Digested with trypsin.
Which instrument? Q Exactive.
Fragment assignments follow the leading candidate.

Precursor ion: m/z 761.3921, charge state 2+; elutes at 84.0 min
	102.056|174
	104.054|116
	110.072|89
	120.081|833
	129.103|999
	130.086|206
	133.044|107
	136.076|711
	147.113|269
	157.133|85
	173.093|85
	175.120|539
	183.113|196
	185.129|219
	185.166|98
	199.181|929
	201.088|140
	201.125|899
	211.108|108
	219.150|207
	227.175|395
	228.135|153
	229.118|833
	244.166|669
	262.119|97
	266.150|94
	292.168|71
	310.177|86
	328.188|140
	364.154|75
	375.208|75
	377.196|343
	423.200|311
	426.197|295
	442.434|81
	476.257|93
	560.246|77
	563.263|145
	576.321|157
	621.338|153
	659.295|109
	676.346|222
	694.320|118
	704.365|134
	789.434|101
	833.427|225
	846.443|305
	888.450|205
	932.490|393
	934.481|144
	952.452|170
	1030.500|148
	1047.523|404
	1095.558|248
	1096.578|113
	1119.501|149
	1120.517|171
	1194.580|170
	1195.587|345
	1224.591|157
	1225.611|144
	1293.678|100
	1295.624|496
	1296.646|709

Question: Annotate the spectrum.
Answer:
102.056,a1
104.054,immonium M
120.081,immonium F
175.120,y1
201.125,a2
211.108,b2-H2O
229.118,b2
310.177,b3-H2O
328.188,b3
377.196,y3
563.263,y5
659.295,b6-NH3
676.346,y6
789.434,y7
846.443,b8
1030.500,y10-NH3
1047.523,y10
1194.580,y11
1293.678,y12

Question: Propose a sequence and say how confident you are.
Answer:
1. EVVFNSGLLADAMR, probability 0.99
Looks chimeric with: YKELC[+57.0215]PNVDLVTM[+15.9949]DITMPK, 3+, precursor 761.71. Ions: y1 147.113, y2 244.166, b2 292.168, y3 375.208, y4 476.257, y6 704.365, y8 952.452